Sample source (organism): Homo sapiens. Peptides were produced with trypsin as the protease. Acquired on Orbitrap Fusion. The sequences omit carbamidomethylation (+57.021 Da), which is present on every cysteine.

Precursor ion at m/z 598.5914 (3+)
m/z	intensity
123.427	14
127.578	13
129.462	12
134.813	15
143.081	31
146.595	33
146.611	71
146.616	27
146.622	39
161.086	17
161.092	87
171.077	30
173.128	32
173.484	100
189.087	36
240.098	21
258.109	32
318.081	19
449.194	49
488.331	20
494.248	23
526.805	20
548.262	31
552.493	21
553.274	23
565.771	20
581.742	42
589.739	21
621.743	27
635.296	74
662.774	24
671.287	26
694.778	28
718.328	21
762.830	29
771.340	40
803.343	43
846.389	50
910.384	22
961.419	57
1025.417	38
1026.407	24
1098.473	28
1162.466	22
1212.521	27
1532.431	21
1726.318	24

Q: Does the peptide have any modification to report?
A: The answer is yes: oxidation on M10.

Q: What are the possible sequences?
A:
- TSSLENHDQM(ox)SVNCR [almost certain, 99%]

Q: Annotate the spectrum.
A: a2 at 161.092, b2-H2O at 171.077, b2 at 189.087, b3-H2O at 258.109, y3 at 449.194, y4 at 548.262, y9 2+ at 581.742, y5 at 635.296, y11-NH3 2+ at 694.778, y6-CH4SO at 718.328, y13-CH4SO 2+ at 771.340, y13 2+ at 803.343, y7-CH4SO at 846.389, y7 at 910.384, y8-CH4SO at 961.419, y8 at 1025.417, y9-CH4SO at 1098.473, y9 at 1162.466, y10-CH4SO at 1212.521